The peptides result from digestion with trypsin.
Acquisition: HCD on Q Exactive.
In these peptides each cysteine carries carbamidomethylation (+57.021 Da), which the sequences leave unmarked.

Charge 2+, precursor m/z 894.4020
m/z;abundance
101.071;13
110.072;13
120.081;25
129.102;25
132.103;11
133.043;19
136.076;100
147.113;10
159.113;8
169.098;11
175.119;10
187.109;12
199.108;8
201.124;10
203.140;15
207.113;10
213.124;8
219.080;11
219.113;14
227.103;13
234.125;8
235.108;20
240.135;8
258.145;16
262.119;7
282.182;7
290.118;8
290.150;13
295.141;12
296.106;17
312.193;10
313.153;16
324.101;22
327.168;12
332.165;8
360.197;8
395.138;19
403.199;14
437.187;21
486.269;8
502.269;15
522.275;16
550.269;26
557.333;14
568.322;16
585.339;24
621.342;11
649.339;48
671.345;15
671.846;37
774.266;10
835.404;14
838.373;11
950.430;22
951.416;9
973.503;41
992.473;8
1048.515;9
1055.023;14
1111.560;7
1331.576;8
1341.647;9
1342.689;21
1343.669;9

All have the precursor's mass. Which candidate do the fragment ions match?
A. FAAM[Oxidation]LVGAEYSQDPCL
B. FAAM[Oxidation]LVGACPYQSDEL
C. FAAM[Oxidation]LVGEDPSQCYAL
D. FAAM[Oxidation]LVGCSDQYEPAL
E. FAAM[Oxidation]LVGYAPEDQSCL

It is C, FAAM[Oxidation]LVGEDPSQCYAL. Matched ions (b and y): 6 for A, 6 for B, 10 for C, 7 for D and 6 for E.

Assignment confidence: almost certain, 99%
Ions assigned: 136.08 [immonium Y], 649.34 [b6], 550.27 [b5], 120.08 [immonium F], 585.34 [b6-CH4SO], 950.43 [b9], 437.19 [b4], 133.04 [immonium C(cam)], 395.14 [internal-CYA], 313.15 [internal-PSQ], 522.28 [a5], 203.14 [y2], 403.20 [internal-AAM[Oxidation]L], 835.40 [b8], 219.11 [b2], 101.07 [immonium Q], 290.15 [b3], 295.14 [internal-PSQ-H2O], 132.10 [y1], 838.37 [y7], 621.34 [a6], 360.20 [internal-M[Oxidation]LV], 486.27 [b5-CH4SO], 290.12 [internal-AAM[Oxidation]], 332.17 [internal-AM[Oxidation]L]